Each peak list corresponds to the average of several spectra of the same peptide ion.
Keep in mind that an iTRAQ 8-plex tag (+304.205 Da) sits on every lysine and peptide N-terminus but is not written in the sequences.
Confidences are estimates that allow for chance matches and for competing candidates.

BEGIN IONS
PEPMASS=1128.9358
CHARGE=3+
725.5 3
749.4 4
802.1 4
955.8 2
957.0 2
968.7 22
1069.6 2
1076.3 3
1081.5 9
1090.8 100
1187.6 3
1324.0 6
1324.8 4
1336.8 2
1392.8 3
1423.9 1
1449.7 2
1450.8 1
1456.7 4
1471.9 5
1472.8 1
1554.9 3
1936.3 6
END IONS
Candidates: {"GASGQALQNLNIMLGYPETTGLLHQPLFP": "uncertain, 60%", "none of these": "uncertain, 40%"}
Fragment matches:
  1449.7 y13
  725.5 y13^2
  1471.9 b12
  802.1 b13^2
  1936.3 b16
  968.7 b16^2
  1081.5 b18^2
  1392.8 b24^2
  1456.7 b25^2
  1090.8 b28^3
  1450.8 y13 isotope
  1472.8 b12 isotope

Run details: Origin (species): Arabidopsis thaliana. Fragmentation: CID. Expect fragment mass errors of up to 0.5 m/z.